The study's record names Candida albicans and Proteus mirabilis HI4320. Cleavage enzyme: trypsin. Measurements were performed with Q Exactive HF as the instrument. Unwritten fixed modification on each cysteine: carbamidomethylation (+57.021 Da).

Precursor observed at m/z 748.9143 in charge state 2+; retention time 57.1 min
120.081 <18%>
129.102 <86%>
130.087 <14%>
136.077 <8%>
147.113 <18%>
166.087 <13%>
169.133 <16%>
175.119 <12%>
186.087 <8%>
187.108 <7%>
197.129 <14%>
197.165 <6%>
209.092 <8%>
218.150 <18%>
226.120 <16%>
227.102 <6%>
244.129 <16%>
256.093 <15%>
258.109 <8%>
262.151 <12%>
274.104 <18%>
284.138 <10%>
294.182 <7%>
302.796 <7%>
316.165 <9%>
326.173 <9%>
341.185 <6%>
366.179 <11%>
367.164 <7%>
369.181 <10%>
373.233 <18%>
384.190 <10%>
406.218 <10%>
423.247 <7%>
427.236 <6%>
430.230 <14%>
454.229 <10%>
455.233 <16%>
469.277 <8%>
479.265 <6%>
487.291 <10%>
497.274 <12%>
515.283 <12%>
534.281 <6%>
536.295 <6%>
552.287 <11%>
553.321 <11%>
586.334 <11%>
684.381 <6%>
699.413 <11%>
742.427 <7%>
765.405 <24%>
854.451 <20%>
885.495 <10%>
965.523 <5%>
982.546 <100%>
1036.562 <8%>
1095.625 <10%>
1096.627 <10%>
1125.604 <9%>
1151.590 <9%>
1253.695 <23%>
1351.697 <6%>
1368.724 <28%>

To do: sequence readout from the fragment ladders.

Given a precursor m/z of 748.9143 and a charge of 2+, the neutral mass equals 1495.814 Da.

Stepping through the y ions from the C-terminus, beginning from water plus a proton (19.018):
y1 147.113: +128.095 = K
y2 218.150: +71.037 = A
y4 430.230: +212.080 = a gap that fits D + P (order open)
y5 586.334: +156.104 = R
y6 699.413: +113.079 = L/I
y7 885.495: +186.082 = W
y8 982.546: +97.051 = P
y9 1095.625: +113.079 = L/I
y11 1253.695: +158.070 = a gap that fits A + S, or G + T (order open)
y12 1368.724: +115.029 = perhaps D
Spacing between the final y ion and MH+: 128.10 = K

b ions: N-terminus first, starting mass one proton (1.007):
b2 244.129: +243.122 = a gap that fits D + K, or R + S (order open)
b(n) 515.283: +271.154 = an unresolved gap

Result: K[115.029 Da][158.070 Da]LPWLR[212.080 Da]AK, incomplete where a mass is shown. Read L as L or I.

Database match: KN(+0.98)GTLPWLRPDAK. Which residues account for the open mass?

Gap 115.029 -> N(+0.98) (115.027)
Gap 158.070 -> GT (158.069)
Gap 212.080 -> PD (212.080)
Total: 1495.815 Da calculated, 1495.814 Da from the precursor.

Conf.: 99%
Fragment matches: 129.102 [y1-H2O] | 130.087 [y1-NH3] | 147.113 [y1] | 218.150 [y2] | 226.120 [b2-H2O] | 227.102 [b2-NH3] | 244.129 [b2] | 256.093 [int. N(+0.98)GT-H2O] | 274.104 [int. N(+0.98)GT] | 384.190 [b4-H2O] | 430.230 [y4] | 487.291 [a5] | 497.274 [b5-H2O] | 515.283 [b5] | 553.321 [int. PWLR] | 586.334 [y5] | 699.413 [y6] | 765.405 [int. PWLRPD] | 885.495 [y7] | 965.523 [y8-NH3] | 982.546 [y8] | 1095.625 [y9] | 1096.627 [y9 isotope] | 1253.695 [y11] | 1351.697 [y12-NH3] | 1368.724 [y12]